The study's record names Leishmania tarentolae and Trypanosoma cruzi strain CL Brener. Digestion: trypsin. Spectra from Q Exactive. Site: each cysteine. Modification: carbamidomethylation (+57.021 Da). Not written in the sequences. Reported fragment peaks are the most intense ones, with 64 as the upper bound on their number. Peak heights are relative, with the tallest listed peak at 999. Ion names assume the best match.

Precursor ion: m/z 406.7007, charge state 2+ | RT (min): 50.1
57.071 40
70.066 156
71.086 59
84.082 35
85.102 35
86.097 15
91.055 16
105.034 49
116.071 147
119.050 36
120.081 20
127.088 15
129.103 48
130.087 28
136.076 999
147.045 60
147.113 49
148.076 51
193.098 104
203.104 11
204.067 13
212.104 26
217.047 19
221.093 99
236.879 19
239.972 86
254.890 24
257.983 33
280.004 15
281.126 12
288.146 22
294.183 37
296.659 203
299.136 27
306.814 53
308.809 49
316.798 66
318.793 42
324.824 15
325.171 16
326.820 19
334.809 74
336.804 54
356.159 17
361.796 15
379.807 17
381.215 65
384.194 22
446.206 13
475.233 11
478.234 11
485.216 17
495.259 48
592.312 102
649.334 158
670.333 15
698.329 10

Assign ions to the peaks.
70.066 imm P, 84.082 imm K-NH3, 120.081 imm F, 129.103 y1-H2O, 130.087 y1-NH3, 136.076 imm Y, 147.113 y1, 193.098 a2, 212.104 int. PN, 221.093 b2, 281.126 int. PNS-H2O, 288.146 y5-NH3^2, 294.183 y2, 296.659 y5^2, 299.136 int. PNS, 325.171 y6^2, 356.159 int. GPNS, 381.215 y3, 446.206 int. PNSF, 478.234 y4-NH3, 495.259 y4, 592.312 y5, 649.334 y6

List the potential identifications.
YGPNSFK
Estimated confidence: 0.99